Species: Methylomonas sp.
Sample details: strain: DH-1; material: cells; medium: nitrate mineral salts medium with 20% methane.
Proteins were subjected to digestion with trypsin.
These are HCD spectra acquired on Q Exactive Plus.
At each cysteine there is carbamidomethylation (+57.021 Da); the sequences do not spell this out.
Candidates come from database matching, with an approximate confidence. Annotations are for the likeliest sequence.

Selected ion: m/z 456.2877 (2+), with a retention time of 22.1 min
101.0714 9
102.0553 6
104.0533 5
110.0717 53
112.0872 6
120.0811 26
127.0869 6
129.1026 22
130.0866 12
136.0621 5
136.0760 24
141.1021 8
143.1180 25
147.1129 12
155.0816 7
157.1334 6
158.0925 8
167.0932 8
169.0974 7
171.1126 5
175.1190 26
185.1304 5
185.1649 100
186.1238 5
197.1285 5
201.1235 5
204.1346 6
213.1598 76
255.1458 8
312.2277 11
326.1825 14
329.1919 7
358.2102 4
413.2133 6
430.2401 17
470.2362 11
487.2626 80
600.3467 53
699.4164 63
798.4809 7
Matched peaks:
175.12 y1 +R
430.24 y4 +PTG
487.26 y5 +G
600.35 y6 +I
699.42 y7 +V
798.48 y8 +V
213.16 b2 +LV
312.23 b3 +V
158.09 y1-NH3
413.21 y4-NH3
470.24 y5-NH3
185.16 a2
127.09 int. GP-CO
143.12 int. IG-CO
155.08 int. GP
171.11 int. IG
112.09 imm. R-NH3
Top candidate: LVVIGPTGR 0.99
Formula: C41H74N12O11
Theoretical neutral mass: 910.5600 Da
Intensity explained: 66%
Precursor neutral mass: 910.561 Da
Stretches of unproven order: P6-G8